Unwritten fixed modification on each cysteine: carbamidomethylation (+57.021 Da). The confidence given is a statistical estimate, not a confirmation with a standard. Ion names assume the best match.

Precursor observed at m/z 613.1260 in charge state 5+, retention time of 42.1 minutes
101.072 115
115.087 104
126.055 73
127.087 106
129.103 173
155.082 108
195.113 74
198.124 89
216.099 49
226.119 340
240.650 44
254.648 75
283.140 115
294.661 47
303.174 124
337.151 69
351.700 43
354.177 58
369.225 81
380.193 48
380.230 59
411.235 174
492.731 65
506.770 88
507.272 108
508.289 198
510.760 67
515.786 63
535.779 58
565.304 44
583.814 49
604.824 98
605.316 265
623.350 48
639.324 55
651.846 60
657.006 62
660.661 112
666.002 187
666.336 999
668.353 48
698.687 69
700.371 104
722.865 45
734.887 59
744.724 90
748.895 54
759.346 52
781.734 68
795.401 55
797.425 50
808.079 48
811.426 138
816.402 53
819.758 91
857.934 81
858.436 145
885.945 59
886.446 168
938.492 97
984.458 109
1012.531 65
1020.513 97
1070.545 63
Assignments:
- imm(Q), 101.072
- y1-H2O, 129.103
- b5++, 254.648
- internal-PQG, 283.140
- b6-NH3++, 294.661
- b6++, 303.174
- b7++, 351.700
- internal-PQGP, 380.193
- internal-PPGK, 380.230
- b4, 411.235
- b5, 508.289
- y10++, 510.760
- y13++, 651.846
- y14++, 700.371
- b15++, 734.887
- y23+++, 744.724
- y15++, 748.895
- y8, 795.401
- y16++, 797.425
- y25+++, 819.758
- y19++, 938.492
- y10, 1020.513
Sequence: KPQGPPPQGGNKPQGPPPPGKPQGPPPQGDK (prob. 90%)
Modified residues: none
Chemical formula: C136H213N41O40
Calculated monoisotopic mass: 3060.5894 Da
Intensity explained: 30%
Neutral mass: 3060.594 Da

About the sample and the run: The material is from Homo sapiens. Sample conditions: material: stimulated saliva; extract: LysC and trypsin digest; method: nano-LC C18 reversed phase, Q Exactive HF, top12 DDA HCD. Tandem mass spectra were obtained by HCD.